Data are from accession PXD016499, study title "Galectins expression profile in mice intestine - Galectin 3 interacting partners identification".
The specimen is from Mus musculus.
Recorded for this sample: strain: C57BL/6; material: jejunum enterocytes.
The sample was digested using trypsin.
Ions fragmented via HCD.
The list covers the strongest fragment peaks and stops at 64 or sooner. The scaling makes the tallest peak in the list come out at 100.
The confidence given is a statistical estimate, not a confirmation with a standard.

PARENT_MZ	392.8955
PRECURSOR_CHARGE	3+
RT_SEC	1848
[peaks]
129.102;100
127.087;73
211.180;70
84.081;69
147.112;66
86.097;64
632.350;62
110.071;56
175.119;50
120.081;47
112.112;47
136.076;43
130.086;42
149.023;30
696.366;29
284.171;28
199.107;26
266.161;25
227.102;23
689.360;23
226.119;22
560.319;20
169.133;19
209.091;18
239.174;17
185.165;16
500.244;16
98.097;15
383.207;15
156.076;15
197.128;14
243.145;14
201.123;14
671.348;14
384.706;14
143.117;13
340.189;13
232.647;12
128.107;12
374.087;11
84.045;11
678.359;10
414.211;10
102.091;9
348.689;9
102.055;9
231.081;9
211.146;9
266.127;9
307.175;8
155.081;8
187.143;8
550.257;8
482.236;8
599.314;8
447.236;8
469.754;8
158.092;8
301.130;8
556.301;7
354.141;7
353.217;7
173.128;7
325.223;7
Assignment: [Delta:H(2)C(2)]-VINKPVSEHK 0.85; none of these 0.15
PTMs: an acetaldehyde adduct on the N-terminus
Theoretical neutral mass: 1175.6663 Da
Mass error: -1.3 ppm
Backbone bonds with an ion: 7 of 9
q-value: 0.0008
Source protein: NAD-dependent malic enzyme, mitochondrial (Me2, Q99KE1)
Residues: 297-306
Neutral mass: 1175.665 Da
Peak identities:
ion	m/z
immonium E-18	84.05
immonium K-17	84.08
immonium L/I	86.10
a1	98.10
immonium E	102.06
immonium H	110.07
y1-18	129.10
y1-17	130.09
y1	147.11
a2	211.18
b4-17^2	232.65
b2	239.17
y2-18	266.16
y2	284.17
a3	325.22
y6^2	348.69
b3	353.22
internal SEH	354.14
y8^2	469.75
y4-18	482.24
y4	500.24
internal PVSEH	550.26
y5	599.31
y6-18	678.36
y6	696.37